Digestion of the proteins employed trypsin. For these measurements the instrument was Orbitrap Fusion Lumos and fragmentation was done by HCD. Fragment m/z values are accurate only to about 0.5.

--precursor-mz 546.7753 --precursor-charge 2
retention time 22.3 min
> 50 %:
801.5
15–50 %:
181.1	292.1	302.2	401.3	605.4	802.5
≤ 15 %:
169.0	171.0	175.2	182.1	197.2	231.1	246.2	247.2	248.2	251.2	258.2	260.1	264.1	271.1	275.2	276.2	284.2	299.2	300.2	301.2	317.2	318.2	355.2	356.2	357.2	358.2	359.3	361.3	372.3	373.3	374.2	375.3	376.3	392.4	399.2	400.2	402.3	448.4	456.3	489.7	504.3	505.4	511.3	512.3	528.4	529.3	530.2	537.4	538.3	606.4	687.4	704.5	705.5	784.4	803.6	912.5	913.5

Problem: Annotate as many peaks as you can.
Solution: y7+ 801.5; y7+ isotope 802.5; y7++ 401.3; y5+ 605.4; b2+ 292.1; y6+ 704.5; y3-NH3+ 400.2; b2-NH3+ 275.2; y5+ isotope 606.4; a3+ 361.3; y4+ 504.3; y7-NH3+ 784.4; y8-NH3+ 912.5; b3-NH3+ 372.3; y1+ 175.2; y3-H2O+ 399.2; y2-H2O+ 271.1; y6+ isotope 705.5; y8-NH3+ isotope 913.5; y4+ isotope 505.4

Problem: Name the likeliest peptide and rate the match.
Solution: YQPVTSQNR (0.98)